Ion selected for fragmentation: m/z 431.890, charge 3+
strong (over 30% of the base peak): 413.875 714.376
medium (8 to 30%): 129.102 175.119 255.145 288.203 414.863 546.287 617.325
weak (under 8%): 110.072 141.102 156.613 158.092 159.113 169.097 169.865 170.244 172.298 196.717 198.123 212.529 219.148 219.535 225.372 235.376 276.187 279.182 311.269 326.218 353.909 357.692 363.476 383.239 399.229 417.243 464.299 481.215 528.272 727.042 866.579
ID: KGS[+79.9663]KVPAEELR
Confidence: confident
PTMs: phosphorylation on S3
Matched intensity: 43%
Cleavages seen: 7 of 10
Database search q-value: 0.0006
Protein match: Endophilin-A (A0A913XHA1)
Location: 174-184
Observed mass: 1292.648 Da
Order taken from the database: K1-K4
Assignments: [(158.09, "y(1)-NH3"), (169.10, "b(2)-NH3"), (175.12, "y(1)"), (255.15, "b(3)-H3PO4"), (288.20, "y(2)"), (357.69, "y(6)++"), (383.24, "b(4)-H3PO4"), (399.23, "prec-H3PO4+++"), (417.24, "y(3)"), (481.22, "b(4)"), (528.27, "y(4)-H2O"), (546.29, "y(4)"), (617.33, "y(5)"), (714.38, "y(6)")]

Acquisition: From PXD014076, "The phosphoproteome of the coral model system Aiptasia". Species sampled: Exaiptasia diaphana. Recorded for this sample: material: whole anemones; extract: TiO2 phosphopeptide enrichment after high pH fractionation. Digestion enzyme: trypsin. Fragment peaks have been charge-reduced to 1+ wherever their charge could be determined.